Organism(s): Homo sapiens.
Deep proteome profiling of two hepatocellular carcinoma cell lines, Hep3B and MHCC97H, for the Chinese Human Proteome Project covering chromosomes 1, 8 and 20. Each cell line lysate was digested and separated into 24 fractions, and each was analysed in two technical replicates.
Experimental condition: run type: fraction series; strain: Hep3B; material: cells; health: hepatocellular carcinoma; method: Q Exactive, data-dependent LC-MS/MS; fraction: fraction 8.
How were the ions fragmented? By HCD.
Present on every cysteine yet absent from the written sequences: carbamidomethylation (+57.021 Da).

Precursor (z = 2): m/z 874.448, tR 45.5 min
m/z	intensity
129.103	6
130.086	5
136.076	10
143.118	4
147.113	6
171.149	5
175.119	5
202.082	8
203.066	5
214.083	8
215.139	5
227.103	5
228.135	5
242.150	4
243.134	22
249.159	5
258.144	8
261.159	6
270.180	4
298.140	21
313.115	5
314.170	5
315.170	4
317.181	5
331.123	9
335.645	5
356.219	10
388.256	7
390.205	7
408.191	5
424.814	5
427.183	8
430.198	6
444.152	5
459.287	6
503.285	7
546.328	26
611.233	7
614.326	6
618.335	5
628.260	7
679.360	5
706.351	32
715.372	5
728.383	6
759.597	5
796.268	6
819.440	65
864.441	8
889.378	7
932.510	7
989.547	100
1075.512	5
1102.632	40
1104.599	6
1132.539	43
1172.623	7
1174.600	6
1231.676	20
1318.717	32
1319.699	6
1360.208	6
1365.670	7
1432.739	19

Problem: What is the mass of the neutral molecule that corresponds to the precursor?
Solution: Take the m/z, subtract 1.00728, multiply what remains by 2, and you get 1746.881 Da.

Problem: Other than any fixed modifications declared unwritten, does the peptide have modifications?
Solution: No reportable modification.

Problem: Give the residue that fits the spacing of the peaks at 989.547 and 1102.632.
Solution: The spacing of 113.085 matches leucine or isoleucine (L/I), whose residue mass is 113.084.

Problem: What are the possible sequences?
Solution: DSINSEIGILCSALQK, probability 99%

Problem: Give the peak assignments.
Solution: y1-H2O = 129.103; y1-NH3 = 130.086; y1 = 147.113; internal NS = 202.082; b2 = 203.066; internal EI-CO = 215.139; internal IN = 228.135; internal LQ = 242.150; internal EI = 243.134; y2-NH3 = 258.144; b3-H2O = 298.140; internal NSE-H2O = 313.115; internal NSE = 331.123; y3 = 388.256; b4 = 430.198; y4 = 459.287; y5 = 546.328; b6-H2O = 628.260; y6 = 706.351; y7 = 819.440; y8 = 932.510; y9 = 989.547; y10 = 1102.632; y11 = 1231.676; y12 = 1318.717; y13 = 1432.739